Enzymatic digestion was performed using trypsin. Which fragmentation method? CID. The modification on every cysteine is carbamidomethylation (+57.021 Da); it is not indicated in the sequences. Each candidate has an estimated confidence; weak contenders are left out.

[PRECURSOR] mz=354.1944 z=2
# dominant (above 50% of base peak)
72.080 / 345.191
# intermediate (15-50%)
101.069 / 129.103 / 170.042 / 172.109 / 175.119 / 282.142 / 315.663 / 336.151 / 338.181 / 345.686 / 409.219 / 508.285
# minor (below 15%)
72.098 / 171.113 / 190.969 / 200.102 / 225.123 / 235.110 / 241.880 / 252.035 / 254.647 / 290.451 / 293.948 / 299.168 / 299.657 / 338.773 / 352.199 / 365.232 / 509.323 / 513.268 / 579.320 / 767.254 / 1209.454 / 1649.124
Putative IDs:
#1 GAAVAYR [0.98]
Modifications: none | Monoisotopic mass: 706.3762 Da | Mass error: -2.8 ppm | Matched intensity: 69% | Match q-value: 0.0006 | Residues the ladder does not order: G1-A2
Fragment annotation:
- y1, 175.12
- y2, 338.18
- y3, 409.22
- y4, 508.29
- y4(2+), 254.65
- y5, 579.32
- b3, 200.10
- b4, 299.17
- b5-H2O, 352.20
- a2, 101.07
- a3, 172.11
- parent-H2O(2+), 345.19
- parent-NH3(2+), 345.69
- int. AV, 171.11
- imm. V, 72.08